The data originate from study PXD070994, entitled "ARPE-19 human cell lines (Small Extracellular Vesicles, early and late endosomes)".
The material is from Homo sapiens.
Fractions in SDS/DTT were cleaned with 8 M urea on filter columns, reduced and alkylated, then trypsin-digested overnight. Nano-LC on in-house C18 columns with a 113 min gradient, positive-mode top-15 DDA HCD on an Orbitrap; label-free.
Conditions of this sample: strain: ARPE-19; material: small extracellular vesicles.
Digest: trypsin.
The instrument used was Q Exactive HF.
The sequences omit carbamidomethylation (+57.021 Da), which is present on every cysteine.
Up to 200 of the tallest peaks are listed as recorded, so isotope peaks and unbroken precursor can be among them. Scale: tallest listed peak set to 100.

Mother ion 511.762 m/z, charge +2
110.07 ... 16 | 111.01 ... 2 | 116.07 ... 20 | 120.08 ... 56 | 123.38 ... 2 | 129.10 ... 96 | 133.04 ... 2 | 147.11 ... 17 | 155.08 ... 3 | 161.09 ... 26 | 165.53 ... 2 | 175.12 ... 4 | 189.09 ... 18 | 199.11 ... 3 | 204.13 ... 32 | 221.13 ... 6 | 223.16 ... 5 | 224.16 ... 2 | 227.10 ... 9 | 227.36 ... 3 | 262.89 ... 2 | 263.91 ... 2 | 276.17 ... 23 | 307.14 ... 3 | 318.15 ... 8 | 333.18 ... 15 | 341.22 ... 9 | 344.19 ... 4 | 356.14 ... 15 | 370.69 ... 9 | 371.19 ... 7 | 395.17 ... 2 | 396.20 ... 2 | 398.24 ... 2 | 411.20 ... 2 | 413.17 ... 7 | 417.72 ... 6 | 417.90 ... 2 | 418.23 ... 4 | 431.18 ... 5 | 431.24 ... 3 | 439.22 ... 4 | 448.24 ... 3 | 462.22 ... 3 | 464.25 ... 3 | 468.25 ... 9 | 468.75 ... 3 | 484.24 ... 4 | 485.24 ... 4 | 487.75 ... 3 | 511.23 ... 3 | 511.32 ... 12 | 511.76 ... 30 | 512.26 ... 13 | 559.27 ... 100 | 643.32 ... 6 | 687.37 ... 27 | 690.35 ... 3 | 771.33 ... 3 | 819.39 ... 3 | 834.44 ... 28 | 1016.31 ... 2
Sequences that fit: {"STFKPEEGK": 0.99}
Mods: none
Formula: C45H71N11O16
Theoretical neutral mass: 1021.5080 Da
Explained intensity: 76%
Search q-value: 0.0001
Species: Homo sapiens
Precursor neutral mass: 1021.509 Da
Order not fixed by the main ion series: none
Interpreted peaks: 120.08 imm. F, 129.10 y1-H2O, 147.11 y1, 161.09 a2, 189.09 b2, 199.11 int PE-CO, 204.13 y2, 227.10 int PE, 276.17 int FK, 318.15 b3-H2O, 333.18 y3, 344.19 y6++, 356.14 int PEE, 413.17 int PEEG, 417.72 y7++, 418.23 y7++ M+1, 462.22 y4, 464.25 b4, 468.25 y8++, 468.75 y8++ M+1, 484.24 int KPEE, 511.76 precursor++, 559.27 y5, 687.37 y6, 690.35 b6, 819.39 b7, 834.44 y7